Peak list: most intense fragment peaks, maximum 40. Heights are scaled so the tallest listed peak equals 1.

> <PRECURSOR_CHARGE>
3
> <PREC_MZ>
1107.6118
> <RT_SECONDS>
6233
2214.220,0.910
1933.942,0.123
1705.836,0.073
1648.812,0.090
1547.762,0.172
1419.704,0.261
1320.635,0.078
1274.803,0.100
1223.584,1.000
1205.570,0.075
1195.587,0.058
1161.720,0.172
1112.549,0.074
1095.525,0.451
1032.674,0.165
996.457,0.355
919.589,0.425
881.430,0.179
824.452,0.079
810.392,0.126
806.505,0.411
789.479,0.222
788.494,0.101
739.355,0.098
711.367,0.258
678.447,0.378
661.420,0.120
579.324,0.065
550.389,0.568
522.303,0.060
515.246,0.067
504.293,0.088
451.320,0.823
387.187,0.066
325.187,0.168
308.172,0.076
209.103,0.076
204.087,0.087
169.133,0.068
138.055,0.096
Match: AHVTLGC(+57.02)AADVQPVQTGLDLLEILQQVK(+304.21)
Chance of being right: 99%
Modified residues: carbamidomethylation on C7 and a TMTpro tag on K28; Chemical formula: C140[13C]7H247N37[15N]2O45S; Monoisotopic mass: 3319.8135 Da; Explained intensity: 82%; Bonds covered: 24 of 27; From protein: 2',3'-cyclic-nucleotide 3'-phosphodiesterase (Cnp, P13233); Location: 328-355; Order taken from the database: A1-H2, T4-L5, L18-D19
Explained peaks: 451.320 (y1 +K(+304.21)), 550.389 (y2 +V), 678.447 (y3 +Q), 806.505 (y4 +Q), 919.589 (y5 +L), 1032.674 (y6 +I), 1161.720 (y7 +E), 1274.803 (y8 +L), 209.103 (b2 +AH), 308.172 (b3 +V), 522.303 (b5 +TL), 579.324 (b6 +G), 739.355 (b7 +C(+57.02)), 810.392 (b8 +A), 881.430 (b9 +A), 996.457 (b10 +D), 1095.525 (b11 +V), 1223.584 (b12 +Q), 1320.635 (b13 +P), 1419.704 (b14 +V), 1547.762 (b15 +Q), 1648.812 (b16 +T), 1705.836 (b17 +G), 1933.942 (b19 +LD), 661.420 (y3-NH3), 788.494 (y4-H2O), 789.479 (y4-NH3), 504.293 (b5-H2O), 1205.570 (b12-H2O), 1195.587 (a12), 325.187 (internal VQP), 387.187 (internal TGLD)

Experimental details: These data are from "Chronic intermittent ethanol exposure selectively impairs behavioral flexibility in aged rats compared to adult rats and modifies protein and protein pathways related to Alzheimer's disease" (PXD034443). The sample was obtained from Rattus norvegicus. Recorded for this sample: material: hippocampus; time: young adult (8 weeks old at start); tmt mix: ethanol gavage and water gavage rats; fraction: 13. Protease for the digest: trypsin. Run on Q Exactive HF.